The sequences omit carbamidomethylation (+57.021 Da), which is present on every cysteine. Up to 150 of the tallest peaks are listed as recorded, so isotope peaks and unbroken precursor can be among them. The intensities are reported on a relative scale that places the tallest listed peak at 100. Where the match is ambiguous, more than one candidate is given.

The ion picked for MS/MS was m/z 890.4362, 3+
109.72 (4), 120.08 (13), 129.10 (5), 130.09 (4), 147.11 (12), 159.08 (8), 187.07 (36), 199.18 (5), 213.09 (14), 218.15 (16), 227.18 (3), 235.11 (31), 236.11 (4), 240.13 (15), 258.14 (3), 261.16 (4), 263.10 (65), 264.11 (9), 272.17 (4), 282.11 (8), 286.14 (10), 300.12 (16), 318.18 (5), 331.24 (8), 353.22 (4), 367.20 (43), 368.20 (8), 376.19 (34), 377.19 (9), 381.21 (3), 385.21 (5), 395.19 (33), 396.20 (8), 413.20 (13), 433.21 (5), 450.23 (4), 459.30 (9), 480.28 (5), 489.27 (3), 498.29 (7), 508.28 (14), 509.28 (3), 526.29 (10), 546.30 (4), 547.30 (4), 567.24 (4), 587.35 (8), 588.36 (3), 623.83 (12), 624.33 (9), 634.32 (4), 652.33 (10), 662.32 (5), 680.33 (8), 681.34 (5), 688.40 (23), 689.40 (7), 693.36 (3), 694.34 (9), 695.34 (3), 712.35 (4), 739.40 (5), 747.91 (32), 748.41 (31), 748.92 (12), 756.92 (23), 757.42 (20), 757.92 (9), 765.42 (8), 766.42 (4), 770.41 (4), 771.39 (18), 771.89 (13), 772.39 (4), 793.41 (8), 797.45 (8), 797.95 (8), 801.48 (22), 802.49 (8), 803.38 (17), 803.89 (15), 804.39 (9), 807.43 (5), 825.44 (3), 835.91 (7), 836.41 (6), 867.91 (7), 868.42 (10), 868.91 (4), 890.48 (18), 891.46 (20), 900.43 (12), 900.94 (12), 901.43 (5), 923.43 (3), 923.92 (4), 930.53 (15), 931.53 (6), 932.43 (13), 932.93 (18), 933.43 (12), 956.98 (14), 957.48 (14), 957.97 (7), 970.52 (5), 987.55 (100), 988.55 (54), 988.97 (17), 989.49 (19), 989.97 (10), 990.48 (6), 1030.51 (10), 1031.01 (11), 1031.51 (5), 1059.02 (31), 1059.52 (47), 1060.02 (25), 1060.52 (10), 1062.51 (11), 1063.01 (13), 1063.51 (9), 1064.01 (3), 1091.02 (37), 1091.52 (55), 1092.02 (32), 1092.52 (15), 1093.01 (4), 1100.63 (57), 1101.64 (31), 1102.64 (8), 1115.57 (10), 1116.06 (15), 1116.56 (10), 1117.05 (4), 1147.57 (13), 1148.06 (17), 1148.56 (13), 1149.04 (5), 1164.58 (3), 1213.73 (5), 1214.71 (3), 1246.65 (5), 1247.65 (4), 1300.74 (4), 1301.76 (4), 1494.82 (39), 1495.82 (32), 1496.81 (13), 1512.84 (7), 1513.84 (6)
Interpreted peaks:
272.17,y2+ +PR
1246.65,y10+
623.83,y10++
803.38,y13++ +PM(ox)D
867.91,y14++ +E
932.43,y15++ +E
988.97,y16++ +L
1062.51,y17++ +F
1091.02,y18++ +G
1147.57,y19++ +L
263.10,b2+ +DF
376.19,b3+ +L
489.27,b4+ +L
546.30,b5+ +G
693.36,b6+ +F
771.39,y13-CH4SO++
835.91,y14-CH4SO++
900.43,y15-CH4SO++
923.43,y15-H2O++
923.92,y15-NH3++
956.98,y16-CH4SO++
1030.51,y17-CH4SO++
1059.02,y18-CH4SO++
1115.57,y19-CH4SO++
235.11,a2+
318.18,internal-LGF
120.08,immonium F
236.11,a2+ iso1
264.11,b2+ iso1
377.19,b3+ iso1
624.33,y10++ iso1
771.89,y13-CH4SO++ iso1
772.39,y13-CH4SO++ iso2
803.89,y13++ iso1
804.39,y13++ iso2
836.41,y14-CH4SO++ iso1
868.42,y14++ iso1
900.94,y15-CH4SO++ iso1
901.43,y15-CH4SO++ iso2
932.93,y15++ iso1
933.43,y15++ iso2
957.48,y16-CH4SO++ iso1
957.97,y16-CH4SO++ iso2
1031.01,y17-CH4SO++ iso1
1031.51,y17-CH4SO++ iso2
1059.52,y18-CH4SO++ iso1
1060.02,y18-CH4SO++ iso2
1060.52,y18-CH4SO++ iso3
1063.01,y17++ iso1
1063.51,y17++ iso2
1064.01,y17++ iso3
1091.52,y18++ iso1
1092.02,y18++ iso2
1092.52,y18++ iso3
1116.06,y19-CH4SO++ iso1
1116.56,y19-CH4SO++ iso2
1117.05,y19-CH4SO++ iso3
1247.65,y10+ iso1
Putative IDs:
1. DFLLGFLEEPM(ox)DTEAELQFRPR (90%)
Monoisotopic mass: 2668.2843 Da | Bonds covered: 10 of 21

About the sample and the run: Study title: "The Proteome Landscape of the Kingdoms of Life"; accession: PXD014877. Enzyme used for proteolysis: trypsin. Instrument: Q Exactive, HCD.